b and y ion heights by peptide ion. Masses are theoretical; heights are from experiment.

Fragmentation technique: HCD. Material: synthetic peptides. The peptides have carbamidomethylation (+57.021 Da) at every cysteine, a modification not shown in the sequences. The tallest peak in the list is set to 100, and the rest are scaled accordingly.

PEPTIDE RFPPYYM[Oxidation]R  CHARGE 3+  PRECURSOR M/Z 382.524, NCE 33
175.119 <30> y1
201.118 <5> b3^2
243.112 <1> y3^2
304.177 <100> b2
322.154 <4> y2
401.230 <6> b3
485.218 <12> y3
486.226 <2> b7^2
648.281 <3> y4
661.346 <2> b5
745.334 <1> y5

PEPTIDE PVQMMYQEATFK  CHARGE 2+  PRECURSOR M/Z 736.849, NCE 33
147.113 <40> y1
197.128 <64> b2
294.181 <31> y2
325.187 <100> b3
395.229 <24> y3
456.228 <31> b4
466.266 <31> y4
509.239 <5> y8^2
587.268 <12> b5
595.309 <35> y5
723.367 <25> y6
750.331 <5> b6
886.430 <61> y7
1017.471 <67> y8
1148.511 <72> y9
1276.570 <62> y10
1375.638 <18> y11

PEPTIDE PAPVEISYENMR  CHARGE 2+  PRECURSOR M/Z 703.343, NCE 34
169.097 <31> b2
175.119 <31> y1
266.150 <6> b3
306.159 <2> y2
365.218 <2> b4
420.202 <8> y3
494.261 <5> b5
549.245 <6> y4
619.298 <15> y10^2
654.816 <3> y11^2
694.377 <5> b7
712.308 <15> y5
799.340 <68> y6
912.424 <54> y7
1041.467 <100> y8
1140.535 <35> y9
1237.588 <52> y10
1308.625 <12> y11

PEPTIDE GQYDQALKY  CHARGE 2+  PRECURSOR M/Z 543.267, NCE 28
182.081 <29> y1
186.087 <68> b2
310.176 <44> y2
349.151 <6> b3
423.260 <9> y3
450.727 <2> y7^2
464.178 <2> b4
494.297 <10> y4
514.756 <3> y8^2
622.356 <12> y5
663.273 <7> b6
737.383 <30> y6
776.357 <10> b7
900.446 <100> y7
904.452 <5> b8

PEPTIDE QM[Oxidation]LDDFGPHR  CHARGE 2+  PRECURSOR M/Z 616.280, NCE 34
175.119 <100> y1
276.101 <22> b2
307.164 <10> y5^2
312.178 <8> y2
409.231 <33> y3
466.252 <70> y4
552.251 <12> y9^2
613.320 <92> y5
728.347 <53> y6
843.374 <80> y7
956.458 <79> y8

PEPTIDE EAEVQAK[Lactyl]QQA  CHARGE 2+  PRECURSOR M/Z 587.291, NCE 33
201.087 <100> b2
218.114 <28> y2
330.130 <63> b3
346.172 <16> y3
429.198 <16> b4
546.288 <17> y4
557.257 <16> b5
628.294 <22> b6
745.384 <5> y6
828.410 <11> b7
956.468 <2> b8

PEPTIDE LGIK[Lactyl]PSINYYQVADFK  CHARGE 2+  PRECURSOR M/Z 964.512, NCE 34
147.113 <11> y1
171.113 <8> b2
284.197 <13> b3
294.181 <25> y2
409.208 <8> y3
480.245 <16> y4
484.313 <21> b4
579.314 <14> y5
707.372 <12> y6
722.859 <6> y12^2
822.917 <5> y13^2
870.436 <13> y7
1033.499 <9> y8
1147.542 <22> y9
1260.626 <8> y10
1347.658 <9> y11
1444.711 <100> y12

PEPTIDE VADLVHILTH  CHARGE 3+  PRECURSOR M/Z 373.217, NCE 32
156.077 <100> y1
171.113 <10> b2
257.124 <35> y2
286.140 <3> b3
310.679 <42> y5^2
360.214 <9> y6^2
370.208 <31> y3
399.224 <2> b4
416.756 <3> y7^2
474.269 <6> y8^2
483.293 <24> y4
509.788 <4> y9^2
620.352 <28> y5
719.420 <8> y6
832.504 <2> y7

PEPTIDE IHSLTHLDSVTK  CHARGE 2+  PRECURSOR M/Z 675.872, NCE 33
147.113 <11> y1
248.160 <29> y2
251.150 <100> b2
338.182 <25> b3
434.261 <18> y4
552.314 <11> b5
619.330 <50> y11^2
662.372 <16> y6
799.431 <15> y7
900.479 <27> y8
1013.563 <28> y9
1100.595 <90> y10